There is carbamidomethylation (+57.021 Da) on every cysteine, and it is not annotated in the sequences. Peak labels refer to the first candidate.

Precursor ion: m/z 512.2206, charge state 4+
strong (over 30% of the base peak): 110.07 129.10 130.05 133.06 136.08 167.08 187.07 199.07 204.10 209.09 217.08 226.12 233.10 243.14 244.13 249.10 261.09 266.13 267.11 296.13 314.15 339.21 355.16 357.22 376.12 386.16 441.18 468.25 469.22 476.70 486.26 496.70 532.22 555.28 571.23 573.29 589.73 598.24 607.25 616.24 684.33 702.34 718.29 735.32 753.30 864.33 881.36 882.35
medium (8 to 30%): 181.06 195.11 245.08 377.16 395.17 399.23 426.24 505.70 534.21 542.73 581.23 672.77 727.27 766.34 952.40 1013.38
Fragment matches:
y1 133.06
y2 204.10
y4 469.22
y6 735.32
y9²⁺ 542.73
y10²⁺ 607.25
y11²⁺ 672.77
b2 244.13
b3 357.22
b4 486.26
b5 573.29
b6 702.34
y2-NH3 187.07
y3-H2O 314.15
y5-NH3 581.23
y6-NH3 718.29
y7-NH3 881.36
y7-NH3²⁺ 441.18
y8-NH3 952.40
y8-NH3²⁺ 476.70
y9-NH3²⁺ 534.21
y10-H2O²⁺ 598.24
b2-H2O 226.12
b3-H2O 339.21
b4-H2O 468.25
b5-H2O 555.28
b6-H2O 684.33
int. ES-H2O 199.07
int. ES 217.08
int. EM-CO 233.10
int. LE 243.14
int. ED 245.08
int. HE-H2O 249.10
int. EM 261.09
int. HQ 266.13
int. HE 267.11
int. MED 376.12
int. EHQ-H2O 377.16
int. EHQ 395.17
imm H 110.07
imm Y 136.08
Best candidate: DKLESEMEDAYHEHQAN
Assignment confidence: 0.99
Close rivals: nothing close
Calculated monoisotopic mass: 2044.8432 Da
Bond coverage: 11 of 16
Protein: Splicing factor, proline- and glutamine-rich (SFPQ, P23246)
Position in protein: 517-533
Organism: Homo sapiens
Order taken from the database: D1-K2, D9-Y11, H12-E13, H14-Q15

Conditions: The sample under study is from Homo sapiens. Ion dissociation was performed by HCD.